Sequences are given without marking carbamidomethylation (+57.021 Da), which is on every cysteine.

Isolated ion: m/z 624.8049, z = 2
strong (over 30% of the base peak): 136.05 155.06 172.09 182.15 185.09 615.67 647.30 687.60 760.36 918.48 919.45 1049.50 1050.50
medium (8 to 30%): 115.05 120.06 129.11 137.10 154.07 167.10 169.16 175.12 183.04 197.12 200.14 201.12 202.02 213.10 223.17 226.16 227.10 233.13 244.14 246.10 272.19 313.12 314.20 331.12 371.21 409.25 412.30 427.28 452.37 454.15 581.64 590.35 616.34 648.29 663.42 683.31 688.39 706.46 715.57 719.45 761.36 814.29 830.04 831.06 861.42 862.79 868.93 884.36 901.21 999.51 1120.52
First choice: QAMGTIGYNQR[+10.0083] (firm, 99%)
Modified residues: a heavy SILAC label on R11 | Chemical formula: C45[13C]6H83N13[15N]4O17S | Precursor mass error: -0.3 ppm | Matched intensity: 52% | Bonds covered: 9 of 10 | Protein's organism: Homo sapiens | Precursor neutral mass: 1247.595 Da
Labelled peaks:
136.05: immonium Y
167.10: y1-H2O
172.09: a2
182.15: b2-H2O
185.09: y1
200.14: b2
313.12: b3-H2O or y2
314.20: b3-NH3
331.12: b3
371.21: b4-NH3
409.25: y3-H2O
427.28: y3
590.35: y4
615.67: precursor-H2O²⁺
647.30: y5
648.29: y5 M+1
760.36: y6
761.36: y6 M+1
861.42: y7
918.48: y8
919.45: y8 M+1
1049.50: y9
1050.50: y9 M+1
1120.52: y10

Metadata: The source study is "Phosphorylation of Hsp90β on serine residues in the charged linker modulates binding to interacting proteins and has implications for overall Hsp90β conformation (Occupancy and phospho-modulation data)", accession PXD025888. The sample under study is from Homo sapiens. Acquisition instrument: Orbitrap Fusion. Low-resolution MS/MS; allow 0.5 m/z on fragment masses.